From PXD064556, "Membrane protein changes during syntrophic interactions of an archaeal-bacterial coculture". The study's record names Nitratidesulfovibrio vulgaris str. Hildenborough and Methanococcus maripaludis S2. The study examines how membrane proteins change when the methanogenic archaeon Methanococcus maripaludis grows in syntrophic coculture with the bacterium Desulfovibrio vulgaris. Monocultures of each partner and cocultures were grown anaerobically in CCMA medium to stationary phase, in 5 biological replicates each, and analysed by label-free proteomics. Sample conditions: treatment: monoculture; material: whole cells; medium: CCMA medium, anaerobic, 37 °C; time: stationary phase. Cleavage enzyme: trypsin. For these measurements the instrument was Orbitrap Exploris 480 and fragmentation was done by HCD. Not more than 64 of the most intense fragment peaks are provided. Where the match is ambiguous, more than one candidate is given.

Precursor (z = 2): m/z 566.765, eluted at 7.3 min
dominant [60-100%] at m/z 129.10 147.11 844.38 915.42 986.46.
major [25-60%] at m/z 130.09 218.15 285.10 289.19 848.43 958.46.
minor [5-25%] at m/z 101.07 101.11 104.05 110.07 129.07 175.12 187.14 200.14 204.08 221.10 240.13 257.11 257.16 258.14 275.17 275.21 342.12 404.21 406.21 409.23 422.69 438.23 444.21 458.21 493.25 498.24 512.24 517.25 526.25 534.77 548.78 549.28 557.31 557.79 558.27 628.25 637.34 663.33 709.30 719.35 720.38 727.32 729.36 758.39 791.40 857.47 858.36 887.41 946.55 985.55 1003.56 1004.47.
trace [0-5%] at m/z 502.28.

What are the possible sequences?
{"M[+15.9949]HGAGGTVMQK": 0.99}

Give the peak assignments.
101.07 imm. Q
101.11 imm. K
104.05 imm. M
110.07 imm. H
129.10 y1-H2O
130.09 y1-NH3
147.11 y1
221.10 b2-CH4SO
257.11 a2
257.16 y2-H2O
258.14 y2-NH3
275.17 y2
285.10 b2
342.12 b3
406.21 y3
493.25 y10 2+
534.77 p-CH4SO 2+
628.25 b7
709.30 b8-H2O
720.38 y7
727.32 b8
791.40 y8
848.43 y9
858.36 b9

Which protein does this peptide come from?
Hydrogenase expression/formation protein (hypE, Q6M0J6, Methanococcus maripaludis), residues 6 to 16.

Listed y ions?
y1, y2, y3, y7, y8, y9 and y10.

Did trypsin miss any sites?
The peptide contains none.